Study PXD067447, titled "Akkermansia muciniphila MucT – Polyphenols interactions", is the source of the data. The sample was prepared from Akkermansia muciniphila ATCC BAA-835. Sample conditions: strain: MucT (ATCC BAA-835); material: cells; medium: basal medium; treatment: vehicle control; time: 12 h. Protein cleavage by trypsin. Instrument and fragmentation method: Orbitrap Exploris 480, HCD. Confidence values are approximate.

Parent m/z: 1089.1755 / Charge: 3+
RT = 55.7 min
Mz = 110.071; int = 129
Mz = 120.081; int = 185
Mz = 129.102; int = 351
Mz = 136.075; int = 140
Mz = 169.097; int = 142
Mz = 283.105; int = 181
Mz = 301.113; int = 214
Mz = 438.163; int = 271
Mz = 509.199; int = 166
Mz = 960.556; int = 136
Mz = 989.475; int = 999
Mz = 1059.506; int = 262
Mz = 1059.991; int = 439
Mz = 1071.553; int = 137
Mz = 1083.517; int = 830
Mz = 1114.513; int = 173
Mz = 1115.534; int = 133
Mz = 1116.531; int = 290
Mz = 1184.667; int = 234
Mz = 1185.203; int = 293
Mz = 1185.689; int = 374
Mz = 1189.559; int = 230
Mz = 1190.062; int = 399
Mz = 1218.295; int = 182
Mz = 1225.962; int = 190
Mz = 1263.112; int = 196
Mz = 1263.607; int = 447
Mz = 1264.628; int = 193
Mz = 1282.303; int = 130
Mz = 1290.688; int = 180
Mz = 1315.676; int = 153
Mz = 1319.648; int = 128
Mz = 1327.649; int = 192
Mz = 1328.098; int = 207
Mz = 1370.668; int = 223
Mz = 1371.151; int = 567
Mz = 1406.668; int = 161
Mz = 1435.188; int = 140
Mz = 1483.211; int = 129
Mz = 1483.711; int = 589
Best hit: QGDPGASQFFISFEDDLMRNFGAAERMTK, probability 0.60
Neutral mass: 3264.505 Da
Labelled peaks:
1083.517 precursor-NH3^3
1263.607 y11-NH3
1190.062 y20^2 13C
129.102 y1-H2O
438.163 b5-NH3
1059.506 y18^2
1189.559 y20^2
1370.668 y23^2
301.113 b3
1263.112 y21^2
120.081 imm(F)
283.105 b3-H2O
509.199 b6-NH3
1435.188 b26-H2O^2
1483.211 y26^2